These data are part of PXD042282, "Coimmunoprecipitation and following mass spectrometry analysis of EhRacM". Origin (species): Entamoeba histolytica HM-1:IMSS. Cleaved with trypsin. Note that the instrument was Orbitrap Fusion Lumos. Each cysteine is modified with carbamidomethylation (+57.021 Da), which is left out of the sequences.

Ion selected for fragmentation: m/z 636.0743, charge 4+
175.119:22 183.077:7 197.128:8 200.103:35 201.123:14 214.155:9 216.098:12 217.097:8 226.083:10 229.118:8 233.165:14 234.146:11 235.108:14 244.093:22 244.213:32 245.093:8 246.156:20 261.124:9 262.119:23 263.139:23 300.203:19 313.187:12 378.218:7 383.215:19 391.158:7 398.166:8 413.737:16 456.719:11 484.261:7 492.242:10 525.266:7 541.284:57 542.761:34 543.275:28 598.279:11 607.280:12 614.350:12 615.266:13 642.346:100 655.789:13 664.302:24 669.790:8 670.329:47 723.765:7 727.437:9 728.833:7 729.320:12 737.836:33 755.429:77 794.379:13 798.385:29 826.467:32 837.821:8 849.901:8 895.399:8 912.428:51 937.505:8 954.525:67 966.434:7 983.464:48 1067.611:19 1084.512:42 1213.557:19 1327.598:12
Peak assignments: 642.346 = b6; 755.429 = b7; 954.525 = b9; 541.284 = y5; 912.428 = y8; 983.464 = y9; 670.329 = y6; 1084.512 = y10; 200.103 = internal AQ; 542.761 = y10^2; 737.836 = y13^2; 826.467 = b8; 798.385 = y7; 543.275 = b5; 664.302 = y12^2; 262.119 = internal FN; 263.139 = b5-H2O^2; 175.119 = y1; 244.093 = internal NE; 246.156 = y2; 1067.611 = b10; 1213.557 = y11; 383.215 = y3; 413.737 = b8^2; 201.123 = internal LD-CO; 655.789 = y12-NH3^2; 794.379 = y14^2; 607.280 = y11^2; 1327.598 = y12; 216.098 = internal NE-CO; 729.320 = y13-NH3^2; 614.350 = a6; 313.187 = internal IAQ; 456.719 = y8^2; 598.279 = y11-H2O^2; 492.242 = y9^2; 226.083 = internal NE-H2O; 727.437 = a7; 895.399 = y8-NH3; 229.118 = internal LD; 937.505 = b9-NH3; 849.901 = y15-NH3^2; 525.266 = b5-H2O; 966.434 = y9-NH3; 484.261 = y4; 378.218 = b7^2; 391.158 = internal FNE; 728.833 = y13-H2O^2
Interpretation: KEGLDVIAQLFNETANQEGTHAR 99%
Formula: C108H173N33O38
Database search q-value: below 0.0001
Measured neutral mass: 2540.268 Da
Order not shown by the fragments: K1-D5